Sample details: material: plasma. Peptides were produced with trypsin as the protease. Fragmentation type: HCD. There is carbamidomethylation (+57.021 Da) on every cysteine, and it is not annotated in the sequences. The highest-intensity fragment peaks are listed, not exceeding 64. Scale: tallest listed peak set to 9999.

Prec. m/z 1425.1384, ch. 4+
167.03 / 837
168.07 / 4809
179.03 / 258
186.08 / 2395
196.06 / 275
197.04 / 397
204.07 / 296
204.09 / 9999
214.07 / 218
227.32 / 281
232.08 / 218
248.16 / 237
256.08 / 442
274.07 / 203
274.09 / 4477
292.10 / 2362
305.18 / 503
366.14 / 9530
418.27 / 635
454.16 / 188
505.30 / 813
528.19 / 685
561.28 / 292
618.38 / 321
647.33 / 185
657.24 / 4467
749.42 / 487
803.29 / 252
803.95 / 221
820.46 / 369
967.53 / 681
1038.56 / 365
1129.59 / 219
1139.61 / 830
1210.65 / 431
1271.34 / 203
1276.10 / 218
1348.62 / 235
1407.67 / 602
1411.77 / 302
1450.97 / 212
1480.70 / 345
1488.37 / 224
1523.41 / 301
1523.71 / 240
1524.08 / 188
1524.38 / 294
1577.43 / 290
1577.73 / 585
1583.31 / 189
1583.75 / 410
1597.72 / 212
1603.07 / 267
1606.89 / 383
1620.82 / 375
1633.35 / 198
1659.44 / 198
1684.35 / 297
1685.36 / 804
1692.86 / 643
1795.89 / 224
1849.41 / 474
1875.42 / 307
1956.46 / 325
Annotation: HexNAc-2H2O at 168.07; HexNAc-H2O at 186.08; HexNAc at 204.09; y2 at 248.16; y3 at 305.18; HexHexNAc at 366.14; y4 at 418.27; y5 at 505.30; Hex2HexNAc at 528.19; b5-NH3 at 561.28; y6 at 618.38; b6-H2O at 647.33; y7 at 749.42; y16++ at 803.95; y8 at 820.46; y9 at 967.53; y10 at 1038.56; y11 at 1139.61; y12 at 1210.65; y16 at 1606.89; Y1++ at 1692.86; Y3++ at 1875.42; Y4++ at 1956.46
Possible identities:
* QLAHQSNSTNIFFSPVSIATAFAMLSLGTK plus an N-glycan near 2515 Da; its composition is open, taking the precursor as the M+1 isotope peak, 90%
Observed mass: 5696.524 Da